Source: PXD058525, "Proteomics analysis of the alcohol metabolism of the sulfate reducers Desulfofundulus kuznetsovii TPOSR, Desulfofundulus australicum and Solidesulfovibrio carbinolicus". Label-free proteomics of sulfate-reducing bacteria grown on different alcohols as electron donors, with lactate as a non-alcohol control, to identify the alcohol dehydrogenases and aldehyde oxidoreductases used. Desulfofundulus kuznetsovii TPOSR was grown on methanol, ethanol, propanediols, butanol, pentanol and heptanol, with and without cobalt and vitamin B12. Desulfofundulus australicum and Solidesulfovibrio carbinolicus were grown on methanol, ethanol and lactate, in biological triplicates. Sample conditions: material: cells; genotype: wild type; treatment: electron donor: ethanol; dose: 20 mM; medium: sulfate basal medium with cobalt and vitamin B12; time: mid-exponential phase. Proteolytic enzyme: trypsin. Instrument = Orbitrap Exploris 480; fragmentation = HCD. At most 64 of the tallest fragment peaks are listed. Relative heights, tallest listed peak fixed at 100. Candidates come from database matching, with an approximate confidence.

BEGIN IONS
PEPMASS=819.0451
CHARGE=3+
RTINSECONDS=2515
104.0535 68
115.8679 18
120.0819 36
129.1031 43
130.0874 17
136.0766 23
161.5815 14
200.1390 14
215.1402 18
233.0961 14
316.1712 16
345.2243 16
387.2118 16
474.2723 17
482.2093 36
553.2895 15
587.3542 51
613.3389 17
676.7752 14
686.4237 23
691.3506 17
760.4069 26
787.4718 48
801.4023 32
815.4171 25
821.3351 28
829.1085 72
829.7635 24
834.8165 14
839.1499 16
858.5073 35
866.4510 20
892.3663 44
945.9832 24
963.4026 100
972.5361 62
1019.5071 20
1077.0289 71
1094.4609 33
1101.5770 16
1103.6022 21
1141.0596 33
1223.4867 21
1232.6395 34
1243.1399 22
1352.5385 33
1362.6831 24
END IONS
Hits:
#1 DRMMDTAAAMEEMNATVLEVAR 0.99
Monoisotopic mass: 2454.1011 Da; Precursor error: +5.0 ppm; Matched intensity: 50%; Bonds covered: 13 of 21; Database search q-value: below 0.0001; Source protein: Chemotaxis protein (C3Y92_13255, A0A4P6HLV4); Residues: 323-344; Neutral mass: 2454.113 Da; Order taken from the database: D1-A7, V20-R22
Marked peaks: 963.40 [b9], 104.05 [immonium M], 972.54 [y9], 587.35 [y5], 787.47 [y7], 892.37 [b8], 482.21 [b9^2+], 858.51 [y8], 1232.64 [y11], 1094.46 [b10], 1352.54 [b12], 821.34 [b7], 686.42 [y6], 1223.49 [b11], 1103.60 [y10], 474.27 [y4], 345.22 [y3], 676.78 [b12^2+], 834.82 [b15^2+]